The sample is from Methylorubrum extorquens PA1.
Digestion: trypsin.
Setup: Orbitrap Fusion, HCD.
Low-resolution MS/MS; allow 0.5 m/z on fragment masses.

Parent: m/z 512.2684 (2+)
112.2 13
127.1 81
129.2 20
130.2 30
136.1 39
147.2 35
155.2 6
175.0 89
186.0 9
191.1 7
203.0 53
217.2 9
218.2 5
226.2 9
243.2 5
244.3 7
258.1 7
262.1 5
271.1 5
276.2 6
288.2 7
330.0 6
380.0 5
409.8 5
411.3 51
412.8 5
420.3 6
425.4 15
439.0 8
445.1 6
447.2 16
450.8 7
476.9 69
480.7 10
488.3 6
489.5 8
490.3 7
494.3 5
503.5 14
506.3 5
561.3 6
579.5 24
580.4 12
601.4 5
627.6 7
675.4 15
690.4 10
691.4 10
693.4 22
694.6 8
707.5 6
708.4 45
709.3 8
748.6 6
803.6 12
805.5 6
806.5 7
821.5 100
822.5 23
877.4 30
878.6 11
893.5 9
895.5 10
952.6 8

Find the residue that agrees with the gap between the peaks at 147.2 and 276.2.
The gap comes to 129.0. The residue that fits is glutamate (E), residue mass 129.0.

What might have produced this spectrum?
AMIERFEK
Probability correct: 99%

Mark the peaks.
y1-18 129.2; y1-17 130.2; y1 147.2; a2 175.0; b2 203.0; y2-18 258.1; y2 276.2; a3 288.2; y6^2 411.3; y7^2 476.9; precursor-18^2 503.5; y4-18 561.3; y4 579.5; y4 13C 580.4; b5 601.4; y5-18 690.4; y5 708.4; y5 13C 709.3; b6 748.6; y6 821.5; y6 13C 822.5; b7 877.4; b7 13C 878.6; y7 952.6

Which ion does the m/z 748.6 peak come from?
m/z 748.6 = b6; the first 6 residues (AMIERF), charge 1+.

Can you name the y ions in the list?
y1, y2, y4, y5, y6 and y7.

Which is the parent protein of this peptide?
Large ribosomal subunit protein uL4 (rplD, A9W4Q2), residues 137 to 144.